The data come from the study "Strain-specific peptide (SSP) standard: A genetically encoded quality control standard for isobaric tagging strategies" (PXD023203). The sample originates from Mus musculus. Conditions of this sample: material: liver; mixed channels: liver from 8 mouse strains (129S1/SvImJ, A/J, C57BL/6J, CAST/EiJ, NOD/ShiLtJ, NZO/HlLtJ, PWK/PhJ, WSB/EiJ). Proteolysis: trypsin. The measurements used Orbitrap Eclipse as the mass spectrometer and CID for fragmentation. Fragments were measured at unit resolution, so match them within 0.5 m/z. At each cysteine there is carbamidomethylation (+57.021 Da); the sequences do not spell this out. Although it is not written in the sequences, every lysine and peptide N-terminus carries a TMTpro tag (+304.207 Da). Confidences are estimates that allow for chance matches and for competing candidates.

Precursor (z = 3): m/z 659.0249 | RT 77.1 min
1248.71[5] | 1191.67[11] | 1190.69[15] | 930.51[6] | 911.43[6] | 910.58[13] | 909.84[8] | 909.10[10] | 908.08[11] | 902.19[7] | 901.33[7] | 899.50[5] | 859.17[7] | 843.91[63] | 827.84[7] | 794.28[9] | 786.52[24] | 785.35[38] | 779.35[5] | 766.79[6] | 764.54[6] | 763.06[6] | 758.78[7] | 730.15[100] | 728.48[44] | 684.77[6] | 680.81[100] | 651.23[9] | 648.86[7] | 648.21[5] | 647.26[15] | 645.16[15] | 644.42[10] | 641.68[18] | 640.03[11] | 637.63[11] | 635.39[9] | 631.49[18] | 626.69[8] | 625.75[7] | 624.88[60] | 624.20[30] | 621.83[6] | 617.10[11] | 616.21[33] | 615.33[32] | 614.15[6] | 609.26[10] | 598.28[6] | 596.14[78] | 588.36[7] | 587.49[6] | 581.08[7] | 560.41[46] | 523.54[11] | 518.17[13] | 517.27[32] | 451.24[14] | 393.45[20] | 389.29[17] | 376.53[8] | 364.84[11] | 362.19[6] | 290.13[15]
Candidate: unknown
Neutral mass: 1974.053 Da